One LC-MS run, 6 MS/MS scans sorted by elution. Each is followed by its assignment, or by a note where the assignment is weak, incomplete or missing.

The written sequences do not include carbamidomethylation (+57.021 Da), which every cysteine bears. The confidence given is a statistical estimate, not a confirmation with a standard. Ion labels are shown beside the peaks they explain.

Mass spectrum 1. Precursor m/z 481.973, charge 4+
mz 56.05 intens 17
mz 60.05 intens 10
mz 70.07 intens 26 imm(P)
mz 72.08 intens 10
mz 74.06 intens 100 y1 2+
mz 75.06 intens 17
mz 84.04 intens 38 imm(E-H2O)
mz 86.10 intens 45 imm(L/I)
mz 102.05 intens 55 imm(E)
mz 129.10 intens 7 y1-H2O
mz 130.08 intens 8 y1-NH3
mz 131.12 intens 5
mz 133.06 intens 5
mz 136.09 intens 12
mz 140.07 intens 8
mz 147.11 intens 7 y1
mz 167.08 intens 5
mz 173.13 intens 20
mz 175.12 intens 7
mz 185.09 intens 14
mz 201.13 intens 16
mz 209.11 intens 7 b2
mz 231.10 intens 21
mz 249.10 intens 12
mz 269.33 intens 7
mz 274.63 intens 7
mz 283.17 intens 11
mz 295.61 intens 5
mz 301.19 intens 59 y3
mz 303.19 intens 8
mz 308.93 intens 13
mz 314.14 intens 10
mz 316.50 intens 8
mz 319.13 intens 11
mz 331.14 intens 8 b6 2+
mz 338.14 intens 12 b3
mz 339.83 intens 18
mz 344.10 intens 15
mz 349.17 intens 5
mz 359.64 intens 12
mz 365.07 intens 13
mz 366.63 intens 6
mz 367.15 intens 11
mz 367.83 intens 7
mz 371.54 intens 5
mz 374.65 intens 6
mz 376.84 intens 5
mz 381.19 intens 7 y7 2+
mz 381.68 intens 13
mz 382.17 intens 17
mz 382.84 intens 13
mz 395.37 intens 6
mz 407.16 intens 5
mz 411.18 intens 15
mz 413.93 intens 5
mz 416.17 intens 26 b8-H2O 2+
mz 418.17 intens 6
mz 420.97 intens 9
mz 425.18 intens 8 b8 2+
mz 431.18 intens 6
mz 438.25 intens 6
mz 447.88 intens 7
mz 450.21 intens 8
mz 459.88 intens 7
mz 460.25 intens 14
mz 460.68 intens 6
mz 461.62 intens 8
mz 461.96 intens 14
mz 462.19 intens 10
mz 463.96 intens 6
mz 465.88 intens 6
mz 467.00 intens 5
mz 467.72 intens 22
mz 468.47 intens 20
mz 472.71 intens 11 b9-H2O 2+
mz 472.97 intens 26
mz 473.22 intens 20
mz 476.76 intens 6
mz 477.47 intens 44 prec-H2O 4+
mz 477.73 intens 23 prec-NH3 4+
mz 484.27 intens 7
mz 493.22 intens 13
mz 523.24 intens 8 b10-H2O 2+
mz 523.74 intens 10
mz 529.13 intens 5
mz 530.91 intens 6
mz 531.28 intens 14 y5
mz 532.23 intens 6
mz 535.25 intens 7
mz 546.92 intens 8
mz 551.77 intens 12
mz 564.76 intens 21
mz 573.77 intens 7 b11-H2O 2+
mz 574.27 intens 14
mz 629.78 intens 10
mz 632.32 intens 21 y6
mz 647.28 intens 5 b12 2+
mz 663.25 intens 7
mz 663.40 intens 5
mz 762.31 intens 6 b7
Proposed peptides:
  AHEAHDTSLTTETTEPGK (very strong)
Elemental formula: C79H125N23O33
From protein: Oleosin (BOLC9T53291H, A0A3P6DNC8)
Neutral mass: 1923.863 Da
Residues the ladder does not order: A1-H2, A4-D6, L9-T11, T14-E15, P16-G17

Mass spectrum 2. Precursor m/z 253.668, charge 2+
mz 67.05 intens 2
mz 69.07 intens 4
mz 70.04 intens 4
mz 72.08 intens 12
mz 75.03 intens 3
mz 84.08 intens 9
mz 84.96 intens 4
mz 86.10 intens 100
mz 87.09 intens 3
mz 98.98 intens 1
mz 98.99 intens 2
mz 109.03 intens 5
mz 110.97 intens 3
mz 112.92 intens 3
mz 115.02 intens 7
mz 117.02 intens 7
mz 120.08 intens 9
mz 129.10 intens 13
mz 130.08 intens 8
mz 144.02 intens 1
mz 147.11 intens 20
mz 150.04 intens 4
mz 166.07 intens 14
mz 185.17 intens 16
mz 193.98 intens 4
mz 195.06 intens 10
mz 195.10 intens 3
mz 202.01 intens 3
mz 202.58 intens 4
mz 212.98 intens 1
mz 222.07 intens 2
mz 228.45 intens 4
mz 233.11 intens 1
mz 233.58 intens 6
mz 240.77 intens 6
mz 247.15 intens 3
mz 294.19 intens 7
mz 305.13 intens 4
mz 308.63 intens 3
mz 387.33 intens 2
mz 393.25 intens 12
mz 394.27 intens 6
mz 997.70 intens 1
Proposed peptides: no peptide assigned
Neutral mass: 505.321 Da

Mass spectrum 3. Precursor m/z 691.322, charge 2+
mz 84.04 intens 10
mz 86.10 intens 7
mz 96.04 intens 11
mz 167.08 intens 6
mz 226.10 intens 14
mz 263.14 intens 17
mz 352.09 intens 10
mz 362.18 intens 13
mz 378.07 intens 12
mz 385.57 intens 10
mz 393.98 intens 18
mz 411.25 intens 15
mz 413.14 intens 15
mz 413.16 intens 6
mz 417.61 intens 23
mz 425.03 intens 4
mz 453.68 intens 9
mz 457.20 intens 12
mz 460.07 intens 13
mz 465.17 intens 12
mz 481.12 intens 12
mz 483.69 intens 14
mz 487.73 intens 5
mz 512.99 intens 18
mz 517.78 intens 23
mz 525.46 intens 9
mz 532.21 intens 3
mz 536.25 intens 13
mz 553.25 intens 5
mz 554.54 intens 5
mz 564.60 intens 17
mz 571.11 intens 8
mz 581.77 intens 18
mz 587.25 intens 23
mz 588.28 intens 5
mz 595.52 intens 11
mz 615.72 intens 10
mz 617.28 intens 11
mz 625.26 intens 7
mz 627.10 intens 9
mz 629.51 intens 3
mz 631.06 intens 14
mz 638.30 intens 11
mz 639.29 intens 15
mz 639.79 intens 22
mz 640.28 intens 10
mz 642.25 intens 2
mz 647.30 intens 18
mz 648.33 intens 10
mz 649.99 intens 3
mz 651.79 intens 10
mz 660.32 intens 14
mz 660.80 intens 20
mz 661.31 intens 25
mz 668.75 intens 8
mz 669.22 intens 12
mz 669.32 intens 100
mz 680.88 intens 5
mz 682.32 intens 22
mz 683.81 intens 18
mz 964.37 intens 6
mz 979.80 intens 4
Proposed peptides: no reliable match
Neutral mass: 1380.629 Da

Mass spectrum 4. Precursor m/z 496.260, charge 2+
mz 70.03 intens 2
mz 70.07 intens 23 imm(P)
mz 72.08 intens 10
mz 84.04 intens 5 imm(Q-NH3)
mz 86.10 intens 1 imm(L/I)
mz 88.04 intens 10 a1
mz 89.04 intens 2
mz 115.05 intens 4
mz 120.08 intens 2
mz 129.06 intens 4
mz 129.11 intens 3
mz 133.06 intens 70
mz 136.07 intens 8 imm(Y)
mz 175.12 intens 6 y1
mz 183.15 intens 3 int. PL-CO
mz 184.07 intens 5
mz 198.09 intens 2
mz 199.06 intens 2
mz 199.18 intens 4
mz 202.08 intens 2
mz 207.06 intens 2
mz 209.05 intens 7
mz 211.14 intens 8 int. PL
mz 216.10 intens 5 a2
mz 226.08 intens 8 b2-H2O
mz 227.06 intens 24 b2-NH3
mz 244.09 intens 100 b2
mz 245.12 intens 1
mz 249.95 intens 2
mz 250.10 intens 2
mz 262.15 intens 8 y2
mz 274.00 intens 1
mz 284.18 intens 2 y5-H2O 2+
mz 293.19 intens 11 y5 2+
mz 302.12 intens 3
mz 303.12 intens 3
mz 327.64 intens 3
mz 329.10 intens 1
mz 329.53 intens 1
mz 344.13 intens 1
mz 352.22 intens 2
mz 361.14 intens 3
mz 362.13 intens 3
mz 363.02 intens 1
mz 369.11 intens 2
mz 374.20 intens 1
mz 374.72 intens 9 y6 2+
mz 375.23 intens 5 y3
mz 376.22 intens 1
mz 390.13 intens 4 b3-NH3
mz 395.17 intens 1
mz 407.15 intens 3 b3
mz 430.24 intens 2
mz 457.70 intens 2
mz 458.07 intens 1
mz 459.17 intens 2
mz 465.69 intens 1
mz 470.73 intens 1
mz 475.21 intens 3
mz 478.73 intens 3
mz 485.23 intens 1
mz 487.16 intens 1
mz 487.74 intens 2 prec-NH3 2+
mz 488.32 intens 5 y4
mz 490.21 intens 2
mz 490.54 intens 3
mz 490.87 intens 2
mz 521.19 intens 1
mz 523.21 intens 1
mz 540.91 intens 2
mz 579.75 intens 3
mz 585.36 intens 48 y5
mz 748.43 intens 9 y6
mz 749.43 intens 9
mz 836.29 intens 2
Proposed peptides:
  DQYPLISR (very strong)
Elemental formula: C44H70N12O14
From protein: Oleosin (BOLC7T45893H, A0A3P6E7Z2)
Neutral mass: 990.505 Da
Residues the ladder does not order: D1-Q2

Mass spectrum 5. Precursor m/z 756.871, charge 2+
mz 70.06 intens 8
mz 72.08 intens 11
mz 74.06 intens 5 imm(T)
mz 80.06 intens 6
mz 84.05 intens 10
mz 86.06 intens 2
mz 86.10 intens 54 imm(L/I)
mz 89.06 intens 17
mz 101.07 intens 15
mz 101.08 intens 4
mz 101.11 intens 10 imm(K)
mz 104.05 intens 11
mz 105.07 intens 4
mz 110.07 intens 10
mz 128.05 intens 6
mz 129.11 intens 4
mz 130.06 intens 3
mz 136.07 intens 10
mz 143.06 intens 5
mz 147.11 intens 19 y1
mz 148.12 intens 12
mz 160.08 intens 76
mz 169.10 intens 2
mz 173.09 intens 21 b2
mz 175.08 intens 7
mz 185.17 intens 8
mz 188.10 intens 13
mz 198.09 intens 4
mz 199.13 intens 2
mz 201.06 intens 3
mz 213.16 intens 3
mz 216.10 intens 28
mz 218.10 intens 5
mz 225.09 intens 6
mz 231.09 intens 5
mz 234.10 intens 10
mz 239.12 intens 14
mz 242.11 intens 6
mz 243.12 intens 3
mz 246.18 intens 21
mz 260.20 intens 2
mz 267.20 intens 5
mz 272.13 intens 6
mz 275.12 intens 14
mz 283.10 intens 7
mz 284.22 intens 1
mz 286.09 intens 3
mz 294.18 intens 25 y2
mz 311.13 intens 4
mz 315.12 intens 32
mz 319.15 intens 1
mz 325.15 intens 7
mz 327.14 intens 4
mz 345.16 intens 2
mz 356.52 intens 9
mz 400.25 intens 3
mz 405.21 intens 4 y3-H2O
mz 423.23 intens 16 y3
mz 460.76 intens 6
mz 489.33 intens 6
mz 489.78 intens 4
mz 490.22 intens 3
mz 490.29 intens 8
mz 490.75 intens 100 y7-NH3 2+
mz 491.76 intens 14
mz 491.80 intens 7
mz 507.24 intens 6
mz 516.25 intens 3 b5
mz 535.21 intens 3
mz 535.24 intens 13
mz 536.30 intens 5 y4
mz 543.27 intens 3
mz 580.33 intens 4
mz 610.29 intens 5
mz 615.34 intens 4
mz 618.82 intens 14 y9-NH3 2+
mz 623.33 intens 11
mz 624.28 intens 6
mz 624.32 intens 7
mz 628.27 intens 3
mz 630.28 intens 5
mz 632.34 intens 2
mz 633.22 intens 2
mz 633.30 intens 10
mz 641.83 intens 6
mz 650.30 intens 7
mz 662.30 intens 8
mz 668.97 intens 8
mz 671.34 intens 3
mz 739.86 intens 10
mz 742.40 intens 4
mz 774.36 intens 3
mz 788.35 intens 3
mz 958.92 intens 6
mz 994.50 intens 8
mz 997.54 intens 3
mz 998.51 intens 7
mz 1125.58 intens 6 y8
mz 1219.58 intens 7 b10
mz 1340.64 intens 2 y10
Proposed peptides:
  ATSQQFQWIEFK (very strong)
Elemental formula: C71H101N17O20
From protein: 11S globulin (BOLC5T29001H, A0A3P6F2H2)
Neutral mass: 1511.727 Da
Residues the ladder does not order: A1-T2, S3-Q4, F6-W8

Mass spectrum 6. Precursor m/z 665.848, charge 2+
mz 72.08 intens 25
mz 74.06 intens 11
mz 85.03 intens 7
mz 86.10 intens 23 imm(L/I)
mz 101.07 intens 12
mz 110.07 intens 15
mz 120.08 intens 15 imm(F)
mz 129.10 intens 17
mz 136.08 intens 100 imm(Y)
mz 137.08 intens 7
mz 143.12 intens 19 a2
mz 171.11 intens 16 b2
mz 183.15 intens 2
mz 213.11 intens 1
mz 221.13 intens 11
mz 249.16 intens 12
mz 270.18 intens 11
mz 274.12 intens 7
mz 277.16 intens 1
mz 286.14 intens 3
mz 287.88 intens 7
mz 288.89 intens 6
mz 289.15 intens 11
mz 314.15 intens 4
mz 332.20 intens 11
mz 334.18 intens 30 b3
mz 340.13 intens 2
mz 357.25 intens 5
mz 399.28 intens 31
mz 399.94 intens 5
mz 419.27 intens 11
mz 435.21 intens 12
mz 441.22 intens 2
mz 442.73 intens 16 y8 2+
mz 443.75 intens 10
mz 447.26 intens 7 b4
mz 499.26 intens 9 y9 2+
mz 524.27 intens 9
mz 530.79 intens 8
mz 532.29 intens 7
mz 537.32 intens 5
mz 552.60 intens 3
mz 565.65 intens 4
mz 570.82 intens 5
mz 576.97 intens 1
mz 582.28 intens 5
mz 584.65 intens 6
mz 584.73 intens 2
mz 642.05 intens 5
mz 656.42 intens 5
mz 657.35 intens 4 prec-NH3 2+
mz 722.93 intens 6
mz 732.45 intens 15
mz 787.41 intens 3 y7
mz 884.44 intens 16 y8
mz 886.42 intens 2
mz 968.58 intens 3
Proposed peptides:
  GLYLPSFFSTAK (strong)
Elemental formula: C65H95N13O17
From protein: 11S globulin (BOLC7T43205H, A0A3P6EW49)
Neutral mass: 1329.681 Da
Residues the ladder does not order: G1-L2, S6-K12

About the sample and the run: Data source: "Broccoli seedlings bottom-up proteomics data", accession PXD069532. Source organism: Brassica oleracea var. italica. Protein extraction, Bradford quantification, in-gel/trypsin digestion; peptides separated on Agilent AdvanceBio Peptide Mapping column (water/acetonitrile/formic acid gradient) with Agilent 1290 HPLC coupled to 6550 iFunnel Q-TOF, ESI MS/MS. Experimental condition: material: seedlings. The proteins had been digested by trypsin. The spectra come from 6550 iFunnel Q-TOF LC/MS, and fragmentation was by HCD.